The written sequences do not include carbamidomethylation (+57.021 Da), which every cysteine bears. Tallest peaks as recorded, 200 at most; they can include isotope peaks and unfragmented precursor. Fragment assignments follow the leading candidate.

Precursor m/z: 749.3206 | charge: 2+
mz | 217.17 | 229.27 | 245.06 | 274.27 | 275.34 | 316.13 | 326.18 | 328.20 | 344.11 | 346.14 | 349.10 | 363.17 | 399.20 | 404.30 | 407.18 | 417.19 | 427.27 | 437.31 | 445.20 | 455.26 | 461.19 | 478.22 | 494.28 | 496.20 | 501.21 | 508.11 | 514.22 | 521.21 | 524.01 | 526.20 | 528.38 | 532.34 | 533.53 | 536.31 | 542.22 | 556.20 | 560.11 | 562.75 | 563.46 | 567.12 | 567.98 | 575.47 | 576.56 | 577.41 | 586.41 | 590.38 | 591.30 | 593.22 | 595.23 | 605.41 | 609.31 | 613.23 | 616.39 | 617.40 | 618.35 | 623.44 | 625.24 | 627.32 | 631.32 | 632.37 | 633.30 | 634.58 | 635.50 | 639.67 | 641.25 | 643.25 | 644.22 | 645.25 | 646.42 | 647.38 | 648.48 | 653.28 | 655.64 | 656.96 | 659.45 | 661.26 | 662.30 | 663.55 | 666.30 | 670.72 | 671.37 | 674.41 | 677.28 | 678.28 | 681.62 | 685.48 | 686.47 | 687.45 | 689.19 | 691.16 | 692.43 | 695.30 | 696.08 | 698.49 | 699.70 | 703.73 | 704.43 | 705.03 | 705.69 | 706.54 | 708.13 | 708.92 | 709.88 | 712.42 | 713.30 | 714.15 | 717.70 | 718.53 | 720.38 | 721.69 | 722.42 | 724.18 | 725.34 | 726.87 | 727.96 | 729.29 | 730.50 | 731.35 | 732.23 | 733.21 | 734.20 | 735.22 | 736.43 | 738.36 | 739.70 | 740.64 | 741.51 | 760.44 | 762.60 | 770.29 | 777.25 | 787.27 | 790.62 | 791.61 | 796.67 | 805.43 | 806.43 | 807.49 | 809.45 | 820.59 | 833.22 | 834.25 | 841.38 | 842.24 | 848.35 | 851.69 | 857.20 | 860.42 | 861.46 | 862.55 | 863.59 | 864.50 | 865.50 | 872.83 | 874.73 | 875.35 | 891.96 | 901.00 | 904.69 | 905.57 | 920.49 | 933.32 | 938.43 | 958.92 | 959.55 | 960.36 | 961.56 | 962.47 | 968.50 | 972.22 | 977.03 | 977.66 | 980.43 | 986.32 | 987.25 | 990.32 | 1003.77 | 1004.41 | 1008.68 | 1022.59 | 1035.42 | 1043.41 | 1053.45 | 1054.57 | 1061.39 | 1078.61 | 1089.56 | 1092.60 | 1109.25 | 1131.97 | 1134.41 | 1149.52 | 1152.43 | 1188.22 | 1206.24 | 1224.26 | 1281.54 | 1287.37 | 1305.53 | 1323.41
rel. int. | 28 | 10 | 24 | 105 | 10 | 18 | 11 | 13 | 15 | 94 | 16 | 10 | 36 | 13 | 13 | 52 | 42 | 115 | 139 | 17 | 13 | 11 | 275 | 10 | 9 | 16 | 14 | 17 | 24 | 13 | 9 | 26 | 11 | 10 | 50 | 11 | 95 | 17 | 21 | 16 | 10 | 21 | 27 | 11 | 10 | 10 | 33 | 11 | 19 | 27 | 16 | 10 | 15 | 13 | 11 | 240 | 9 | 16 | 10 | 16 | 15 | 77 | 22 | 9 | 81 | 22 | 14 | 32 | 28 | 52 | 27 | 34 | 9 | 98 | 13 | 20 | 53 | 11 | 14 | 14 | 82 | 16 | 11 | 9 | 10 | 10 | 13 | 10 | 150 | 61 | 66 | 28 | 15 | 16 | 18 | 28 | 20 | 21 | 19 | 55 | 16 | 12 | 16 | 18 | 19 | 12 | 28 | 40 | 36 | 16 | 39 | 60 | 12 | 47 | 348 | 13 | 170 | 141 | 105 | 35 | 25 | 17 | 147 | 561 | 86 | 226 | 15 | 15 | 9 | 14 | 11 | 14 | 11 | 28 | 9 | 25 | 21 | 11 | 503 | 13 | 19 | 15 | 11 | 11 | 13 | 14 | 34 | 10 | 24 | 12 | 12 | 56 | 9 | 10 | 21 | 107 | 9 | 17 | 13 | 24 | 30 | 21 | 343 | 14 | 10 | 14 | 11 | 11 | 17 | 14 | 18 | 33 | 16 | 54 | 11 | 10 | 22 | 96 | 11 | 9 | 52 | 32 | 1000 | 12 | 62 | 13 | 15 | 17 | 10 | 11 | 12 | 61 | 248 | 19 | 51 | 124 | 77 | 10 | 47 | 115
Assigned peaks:
274.27  y2
437.31  y3
494.28  y4
623.44  y5
738.36  y6
809.45  y7
938.43  y8
1053.45  y9
1152.43  y10
1281.54  y11
641.25  y11^2
217.17  b2
346.14  b3
445.20  b4
560.11  b5
689.19  b6
875.35  b8
1004.41  b9
1061.39  b10
1224.26  b11
1323.41  b12
720.38  y6-18
920.49  y8-18
1035.42  y9-18
427.27  b4-18
542.22  b5-18
671.37  b6-18
857.20  b8-18
986.32  b9-18
1043.41  b10-18
1305.53  b12-18
417.19  a4
532.34  a5
740.64  prec-18^2
987.25  b9-18+i
1054.57  y9+i
Peptide call: TDEVDEADEGYVR
ID confidence: 99%
Modified residues: none
Elemental formula: C61H92N16O28
Calculated monoisotopic mass: 1496.6267 Da
Precursor error: -0.0 ppm
Bond coverage: 11 of 12
Protein's organism: Saccharomyces cerevisiae
Residues whose order the peaks leave open: T1-D2

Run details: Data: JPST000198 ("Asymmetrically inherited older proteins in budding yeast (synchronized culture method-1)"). The sample derives from Saccharomyces cerevisiae. Sample details: material: daughter cells; treatment: alpha-factor synchronization; time: one cell cycle after G1 release; fraction: fraction 1. Proteins were digested with trypsin. Instrument of acquisition: LTQ Orbitrap. Fragments were measured at unit resolution, so match them within 0.5 m/z.